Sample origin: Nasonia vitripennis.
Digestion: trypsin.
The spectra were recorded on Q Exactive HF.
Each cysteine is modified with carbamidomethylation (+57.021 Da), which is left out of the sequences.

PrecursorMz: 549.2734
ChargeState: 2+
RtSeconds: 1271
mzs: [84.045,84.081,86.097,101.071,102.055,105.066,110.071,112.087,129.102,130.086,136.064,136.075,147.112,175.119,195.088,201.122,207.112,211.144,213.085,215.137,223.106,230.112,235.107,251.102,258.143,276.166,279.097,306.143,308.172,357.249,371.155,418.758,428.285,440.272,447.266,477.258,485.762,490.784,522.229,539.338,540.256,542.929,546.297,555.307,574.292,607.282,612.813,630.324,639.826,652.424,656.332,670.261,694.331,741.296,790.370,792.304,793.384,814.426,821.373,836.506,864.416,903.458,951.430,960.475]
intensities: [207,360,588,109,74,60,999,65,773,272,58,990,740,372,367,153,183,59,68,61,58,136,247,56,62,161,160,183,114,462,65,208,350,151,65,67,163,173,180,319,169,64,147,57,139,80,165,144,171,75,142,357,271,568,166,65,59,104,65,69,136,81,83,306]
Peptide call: HGLCSDAPLK
Posterior probability: 0.99
Other contenders: none close
Mods: only the fixed ones
Calculated mass: 1096.5335 Da
Mass error: -1.2 ppm
Explained intensity: 49%
Cleavages seen: 6 of 9
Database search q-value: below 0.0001
Observed mass: 1096.532 Da
Annotation: 110.07 [imm(H)], 129.10 [y1-H2O], 147.11 [y1], 86.10 [imm(L/I)], 741.30 [b7], 357.25 [y3], 195.09 [b2], 84.08 [imm(K-NH3)], 670.26 [b6], 428.29 [y4], 960.48 [y9], 130.09 [y1-NH3], 790.37 [y7], 308.17 [b3], 951.43 [b9], 903.46 [y8], 371.16 [b7^2+], 211.14 [internal PL]
Probable second peptide in the scan: QEYDESGPSIVHRK [z=3] - 440.27 [y3], 539.34 [y4], 652.42 [y5], 836.51 [y7]